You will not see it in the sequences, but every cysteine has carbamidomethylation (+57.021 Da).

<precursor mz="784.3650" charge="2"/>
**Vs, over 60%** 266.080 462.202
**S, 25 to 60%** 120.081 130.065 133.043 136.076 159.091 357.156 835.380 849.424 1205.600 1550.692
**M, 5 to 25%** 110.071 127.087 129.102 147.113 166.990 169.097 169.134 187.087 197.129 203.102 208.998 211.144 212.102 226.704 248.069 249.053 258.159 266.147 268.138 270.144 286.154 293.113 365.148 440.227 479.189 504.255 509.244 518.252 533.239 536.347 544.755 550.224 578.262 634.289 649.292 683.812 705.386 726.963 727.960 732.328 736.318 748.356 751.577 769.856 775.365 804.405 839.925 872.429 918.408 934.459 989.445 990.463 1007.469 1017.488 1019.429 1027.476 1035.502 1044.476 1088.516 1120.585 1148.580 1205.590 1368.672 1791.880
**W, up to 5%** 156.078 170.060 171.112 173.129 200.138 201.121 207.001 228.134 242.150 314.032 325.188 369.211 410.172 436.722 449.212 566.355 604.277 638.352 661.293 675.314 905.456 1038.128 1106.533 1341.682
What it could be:
#1 VWYEWAVTAPVCS (0.99)
PTMs: only the fixed ones
Elemental formula: C74H102N16O20S
Mass error: -1.4 ppm
Intensity explained: 41%
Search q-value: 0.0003
Organism: Homo sapiens
Measured neutral mass: 1566.715 Da
Cleavage: one end was not made by the enzyme
Fragment assignments:
immonium C(cam) 133.043
immonium Y 136.076
immonium W 159.091
y2-H2O 248.069
a2 258.159
y2 266.080
int. TAP 270.144
b2 286.154
y3 365.148
int. VTAP 369.211
b3 449.212
y4 462.202
y5 533.239
b4 578.262
y6 634.289
p-H2O^2 775.365
y8 804.405
b6 835.380
b7 934.459
y9 990.463
b8-H2O 1017.488
b8 1035.502
b9-H2O 1088.516
b9 1106.533

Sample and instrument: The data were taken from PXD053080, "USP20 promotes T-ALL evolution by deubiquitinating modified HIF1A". The sample comes from Homo sapiens. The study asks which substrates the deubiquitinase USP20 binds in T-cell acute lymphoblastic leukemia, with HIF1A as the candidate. Sample conditions: material: cell lysate immunoprecipitate; genotype: USP20-Flag overexpression; treatment: anti-Flag (USP20-Flag) pull-down. Proteins were cut into peptides with trypsin. Instrument for these spectra: Orbitrap Exploris 480. Fragment peaks have been charge-reduced to 1+ wherever their charge could be determined.